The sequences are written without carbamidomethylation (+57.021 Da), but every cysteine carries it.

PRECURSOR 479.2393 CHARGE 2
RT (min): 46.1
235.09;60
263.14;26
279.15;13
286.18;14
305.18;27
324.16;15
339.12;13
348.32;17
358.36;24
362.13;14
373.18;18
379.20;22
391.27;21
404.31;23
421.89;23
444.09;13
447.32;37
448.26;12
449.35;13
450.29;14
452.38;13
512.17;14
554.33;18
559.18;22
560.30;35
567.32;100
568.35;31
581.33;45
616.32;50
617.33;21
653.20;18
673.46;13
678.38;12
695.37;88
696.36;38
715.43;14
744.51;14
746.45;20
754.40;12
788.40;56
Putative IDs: {"DFKDFTGK": 0.99}
PTMs: none
Theoretical neutral mass: 956.4603 Da
Precursor mass error: +3.9 ppm
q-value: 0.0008
From protein: Oxygen-evolving enhancer protein 1-1, chloroplastic (PSBO1, P23321)
Protein positions: 54-61
Taxon: Arabidopsis thaliana
Precursor neutral mass: 956.464 Da
Matched peaks:
235.09;60 "a2+"
263.14;26 "b2+"
279.15;13 "?"
286.18;14 "?"
305.18;27 "y3+"
324.16;15 "?"
339.12;13 "?"
348.32;17 "y6++"
358.36;24 "?"
362.13;14 "?"
373.18;18 "b3-H2O+"
379.20;22 "?"
391.27;21 "b3+"
404.31;23 "?"
421.89;23 "y7++"
444.09;13 "?"
447.32;37 "?"
448.26;12 "?"
449.35;13 "?"
450.29;14 "?"
452.38;13 "y4+"
512.17;14 "?"
554.33;18 "?"
559.18;22 "?"
560.30;35 "?"
567.32;100 "y5+"
568.35;31 "y5+ 13C"
581.33;45 "?"
616.32;50 "?"
617.33;21 "?"
653.20;18 "b5+"
673.46;13 "?"
678.38;12 "y6-NH3+"
695.37;88 "y6+"
696.36;38 "y6+ 13C"
715.43;14 "?"
744.51;14 "?"
746.45;20 "?"
754.40;12 "b6+"
788.40;56 "?"

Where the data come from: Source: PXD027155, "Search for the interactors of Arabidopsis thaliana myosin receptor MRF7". Derived from Arabidopsis thaliana. Recorded for this sample: strain: Col-0; material: whole seedlings; genotype: overexpression of GFP-MRF7; treatment: GFP-Trap pull-down; time: 2 weeks; medium: half-strength MS agar; extract: GFP-Trap co-immunoprecipitate, in-gel trypsin digest. For digestion, trypsin was used. For these measurements the instrument was LTQ Orbitrap Velos and fragmentation was done by CID. Fragment tolerance: 0.5 m/z.